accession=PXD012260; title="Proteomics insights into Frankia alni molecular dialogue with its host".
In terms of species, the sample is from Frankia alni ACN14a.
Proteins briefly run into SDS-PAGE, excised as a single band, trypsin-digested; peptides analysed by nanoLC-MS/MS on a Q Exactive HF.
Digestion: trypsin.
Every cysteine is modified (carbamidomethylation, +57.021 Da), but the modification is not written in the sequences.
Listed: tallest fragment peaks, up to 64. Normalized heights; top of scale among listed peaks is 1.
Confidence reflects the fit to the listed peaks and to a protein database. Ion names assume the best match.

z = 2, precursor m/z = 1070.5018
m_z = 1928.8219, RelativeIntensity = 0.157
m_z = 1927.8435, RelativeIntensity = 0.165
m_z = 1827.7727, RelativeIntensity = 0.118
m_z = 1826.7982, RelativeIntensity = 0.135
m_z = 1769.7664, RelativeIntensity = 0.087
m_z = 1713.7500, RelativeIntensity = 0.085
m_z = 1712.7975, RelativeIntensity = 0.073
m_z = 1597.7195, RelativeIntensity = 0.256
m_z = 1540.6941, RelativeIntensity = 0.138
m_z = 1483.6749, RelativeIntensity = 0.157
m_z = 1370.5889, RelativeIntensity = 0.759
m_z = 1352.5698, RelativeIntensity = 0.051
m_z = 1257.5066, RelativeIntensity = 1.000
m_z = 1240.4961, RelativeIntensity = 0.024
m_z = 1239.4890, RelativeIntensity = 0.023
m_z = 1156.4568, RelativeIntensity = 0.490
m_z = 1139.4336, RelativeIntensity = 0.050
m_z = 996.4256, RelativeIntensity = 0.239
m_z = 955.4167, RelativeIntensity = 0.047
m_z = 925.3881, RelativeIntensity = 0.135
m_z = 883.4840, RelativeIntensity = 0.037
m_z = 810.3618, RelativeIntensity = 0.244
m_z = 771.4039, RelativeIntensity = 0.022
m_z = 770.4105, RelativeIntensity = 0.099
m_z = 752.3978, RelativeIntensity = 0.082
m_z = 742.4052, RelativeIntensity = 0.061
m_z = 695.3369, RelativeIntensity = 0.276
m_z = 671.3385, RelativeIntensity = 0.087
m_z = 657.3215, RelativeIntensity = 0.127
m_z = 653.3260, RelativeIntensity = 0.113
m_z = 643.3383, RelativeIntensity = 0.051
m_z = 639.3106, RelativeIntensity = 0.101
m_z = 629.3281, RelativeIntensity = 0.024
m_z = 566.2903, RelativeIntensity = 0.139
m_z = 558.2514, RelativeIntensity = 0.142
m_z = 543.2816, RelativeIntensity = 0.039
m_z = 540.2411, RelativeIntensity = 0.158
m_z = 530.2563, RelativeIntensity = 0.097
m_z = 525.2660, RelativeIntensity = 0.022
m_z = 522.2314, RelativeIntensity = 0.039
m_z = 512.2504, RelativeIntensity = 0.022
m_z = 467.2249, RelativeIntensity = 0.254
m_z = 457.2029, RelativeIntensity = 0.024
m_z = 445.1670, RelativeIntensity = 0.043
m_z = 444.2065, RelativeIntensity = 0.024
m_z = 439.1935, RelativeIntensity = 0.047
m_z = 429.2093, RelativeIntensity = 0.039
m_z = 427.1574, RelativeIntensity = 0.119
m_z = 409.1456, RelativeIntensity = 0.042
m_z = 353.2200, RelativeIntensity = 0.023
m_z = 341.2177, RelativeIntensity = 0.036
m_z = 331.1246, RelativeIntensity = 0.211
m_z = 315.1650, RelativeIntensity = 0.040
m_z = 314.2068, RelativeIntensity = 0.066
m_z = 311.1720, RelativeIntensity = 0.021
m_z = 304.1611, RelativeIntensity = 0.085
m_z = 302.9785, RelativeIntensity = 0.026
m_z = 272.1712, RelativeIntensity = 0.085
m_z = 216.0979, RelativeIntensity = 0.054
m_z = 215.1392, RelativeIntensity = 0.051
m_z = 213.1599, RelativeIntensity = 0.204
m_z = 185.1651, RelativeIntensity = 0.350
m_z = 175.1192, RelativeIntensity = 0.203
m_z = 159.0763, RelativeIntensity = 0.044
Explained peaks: 175.1192 = y1+ +R | 304.1611 = y2+ +E | 467.2249 = y3+ +Y | 566.2903 = y4+ +V | 695.3369 = y5+ +E | 810.3618 = y6+ +D | 925.3881 = y7+ +D | 996.4256 = y8+ +A | 1156.4568 = y9+ +C | 1257.5066 = y10+ +T | 1370.5889 = y11+ +L | 1483.6749 = y12+ +L | 1540.6941 = y13+ +G | 1597.7195 = y14+ +G | 1769.7664 = y16+ +GD | 1826.7982 = y17+ +G | 1927.8435 = y18+ +T | 213.1599 = b2+ +VI | 314.2068 = b3+ +T | 543.2816 = b6+ +GGD | 657.3215 = b8+ +GG | 770.4105 = b9+ +L | 883.4840 = b10+ +L | 1139.4336 = y9-NH3+ | 1239.4890 = y10-H2O+ | 1352.5698 = y11-H2O+ | 955.4167 = y18-H2O++ | 353.2200 = b4-H2O+ | 525.2660 = b6-H2O+ | 639.3106 = b8-H2O+ | 752.3978 = b9-H2O+ | 185.1651 = a2+ | 629.3281 = a8+ | 742.4052 = a9+ | 159.0763 = internal TG | 215.1392 = internal IT | 216.0979 = internal TGG | 331.1246 = internal TGGD | 341.2177 = internal GGLL | 1240.4961 = y10-H2O+ isotope
What it could be:
  VITGGDGGLLTCADDEVYER, almost certain
Mods: only the fixed ones
Formula: C89H142N24O35S
Calculated mass: 2138.9790 Da
Error: +4.7 ppm
Share of listed intensity explained: 80%
Bond coverage: 17 of 19
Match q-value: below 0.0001
Protein match: L-alanine:N-amidino-3-keto-scyllo-inosamine aminotransferase (FRAAL4640, Q0RGV4)
Residues: 190-209
Taxon: Frankia alni
Stretches of unproven order: V1-I2, G5-D6